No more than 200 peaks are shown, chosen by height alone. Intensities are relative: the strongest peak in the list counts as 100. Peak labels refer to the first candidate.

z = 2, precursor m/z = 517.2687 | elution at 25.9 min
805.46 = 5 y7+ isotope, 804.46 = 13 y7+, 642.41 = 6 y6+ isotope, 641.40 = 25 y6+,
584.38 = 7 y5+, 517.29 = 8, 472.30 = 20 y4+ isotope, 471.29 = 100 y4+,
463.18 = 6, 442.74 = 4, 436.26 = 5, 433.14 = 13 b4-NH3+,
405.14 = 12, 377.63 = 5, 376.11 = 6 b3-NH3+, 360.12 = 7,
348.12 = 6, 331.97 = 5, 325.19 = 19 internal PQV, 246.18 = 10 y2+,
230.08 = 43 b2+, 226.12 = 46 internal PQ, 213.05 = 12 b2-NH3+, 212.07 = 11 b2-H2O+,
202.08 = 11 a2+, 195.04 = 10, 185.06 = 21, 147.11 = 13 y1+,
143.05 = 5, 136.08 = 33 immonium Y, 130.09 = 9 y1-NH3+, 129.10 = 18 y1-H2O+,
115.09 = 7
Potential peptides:
* DNYGIPQVK (0.99)
Modifications: none
Molecular formula: C46H72N12O15
Monoisotopic mass: 1032.5240 Da
Precursor mass error: -1.1 ppm
Bonds covered: 6 of 8
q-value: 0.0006
Precursor neutral mass: 1032.523 Da

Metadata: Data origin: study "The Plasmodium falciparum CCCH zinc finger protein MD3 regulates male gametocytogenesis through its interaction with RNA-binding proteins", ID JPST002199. The study asks how the CCCH zinc finger protein MD3 controls male gametocyte development in Plasmodium falciparum. Proximity labelling (BioID) of MD3 in gametocytes, followed by mass spectrometry of the biotinylated proteins, was used to map its interaction network. Sample conditions: organism: Plasmodium falciparum. enzyme=trypsin. Which fragmentation method? HCD.